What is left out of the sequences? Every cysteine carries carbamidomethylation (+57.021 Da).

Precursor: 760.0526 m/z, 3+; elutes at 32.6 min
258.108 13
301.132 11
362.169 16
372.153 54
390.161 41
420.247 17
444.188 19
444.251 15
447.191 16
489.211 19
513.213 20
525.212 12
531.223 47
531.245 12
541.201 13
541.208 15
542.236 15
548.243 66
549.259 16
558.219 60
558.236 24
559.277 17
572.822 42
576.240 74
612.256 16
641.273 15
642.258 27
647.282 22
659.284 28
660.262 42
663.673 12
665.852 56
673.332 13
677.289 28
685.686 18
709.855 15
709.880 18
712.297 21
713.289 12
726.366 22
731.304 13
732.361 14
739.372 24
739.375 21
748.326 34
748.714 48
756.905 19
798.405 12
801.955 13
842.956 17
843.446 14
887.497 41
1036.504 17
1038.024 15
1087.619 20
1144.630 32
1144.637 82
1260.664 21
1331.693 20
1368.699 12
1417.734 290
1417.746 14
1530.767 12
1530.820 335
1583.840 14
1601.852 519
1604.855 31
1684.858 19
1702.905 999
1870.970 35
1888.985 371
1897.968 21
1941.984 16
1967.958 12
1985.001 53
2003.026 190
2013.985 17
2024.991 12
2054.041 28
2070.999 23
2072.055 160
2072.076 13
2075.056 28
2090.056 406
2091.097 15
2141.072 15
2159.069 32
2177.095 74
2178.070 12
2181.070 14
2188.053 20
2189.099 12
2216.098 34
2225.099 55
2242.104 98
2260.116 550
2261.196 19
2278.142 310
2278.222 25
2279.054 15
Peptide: TSSNWTALSADGSLKPNQTTAK
Confidence in the match: secure, 99%
Modifications: none
Calculated monoisotopic mass: 2277.1237 Da
Error: +5.4 ppm
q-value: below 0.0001
Source protein: GEVED domain-containing protein (D1632_15945, A0A3M7LAN5)
Taxon: Chryseobacterium nematophagum
Measured neutral mass: 2277.136 Da
Ions assigned: 420.25 -> y4; 887.50 -> y8; 444.25 -> y8²⁺; 1087.62 -> y10; 1144.63 -> y11; 572.82 -> y11²⁺; 665.85 -> y13²⁺; 1417.73 -> y14; 1530.82 -> y15; 1601.85 -> y16; 1702.91 -> y17; 1888.99 -> y18; 2003.03 -> y19; 2090.06 -> y20; 2177.10 -> y21; 726.37 -> y21³⁺; 390.16 -> b4; 576.24 -> b5; 677.29 -> b6; 748.33 -> b7; 756.91 -> y15-H2O²⁺; 1583.84 -> y16-H2O; 842.96 -> y17-H2O²⁺; 843.45 -> y17-NH3²⁺; 1870.97 -> y18-H2O; 1985.00 -> y19-H2O; 2072.06 -> y20-H2O; 2159.07 -> y21-H2O; 258.11 -> b3-H2O; 372.15 -> b4-H2O; 558.24 -> b5-H2O; 659.28 -> b6-H2O; 660.26 -> b6-NH3; 731.30 -> b7-NH3; 362.17 -> a4; 2278.14 -> parent; 301.13 -> NW internal; 489.21 -> SNWT internal

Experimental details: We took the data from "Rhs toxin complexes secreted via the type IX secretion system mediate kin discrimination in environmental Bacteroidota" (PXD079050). The sample under study is from Chryseobacterium nematophagum. Conditions of this sample: material: culture supernatant (secreted proteins); genotype: wild type; time: overnight culture; extract: TCA precipitation. Enzyme: trypsin. Instrument of acquisition: timsTOF HT.